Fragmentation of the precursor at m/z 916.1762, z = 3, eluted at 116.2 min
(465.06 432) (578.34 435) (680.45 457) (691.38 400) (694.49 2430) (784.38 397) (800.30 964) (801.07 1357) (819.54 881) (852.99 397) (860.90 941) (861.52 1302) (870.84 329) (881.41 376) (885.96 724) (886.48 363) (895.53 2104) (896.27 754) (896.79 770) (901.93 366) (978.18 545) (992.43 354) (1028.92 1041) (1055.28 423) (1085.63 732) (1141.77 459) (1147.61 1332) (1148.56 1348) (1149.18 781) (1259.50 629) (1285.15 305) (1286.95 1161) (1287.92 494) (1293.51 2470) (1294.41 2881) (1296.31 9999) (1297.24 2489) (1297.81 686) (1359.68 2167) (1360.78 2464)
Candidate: [TMTpro]-C[Carbamidomethyl]LLTYK[TMTpro]PDVYTYLGIYR [very strong]
Modifications: a TMTpro tag on the N-terminus, carbamidomethylation on C1 and a TMTpro tag on K6; Calculated monoisotopic mass: 2745.5061 Da; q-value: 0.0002; From protein: UPF0696 protein C11orf68 homolog (Bles03, Q8VD62); Organism: Mus musculus; Precursor neutral mass: 2745.507 Da
Peak assignments: [(784.38, "y6"), (1147.61, "y9"), (1359.68, "y11"), (896.79, "y12++"), (978.18, "y13++"), (1028.92, "y14++"), (1141.77, "y16++"), (465.06, "b1"), (578.34, "b2"), (691.38, "b3"), (694.49, "b6++"), (800.30, "b8++"), (1148.56, "b14++"), (1286.95, "b16++")]

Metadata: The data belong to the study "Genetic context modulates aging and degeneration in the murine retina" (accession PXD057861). Organism of origin: Mus musculus. Enzyme: trypsin. Mass spectrometer: Orbitrap Eclipse. Fragmentation method: CID. Expect fragment mass errors of up to 0.5 m/z.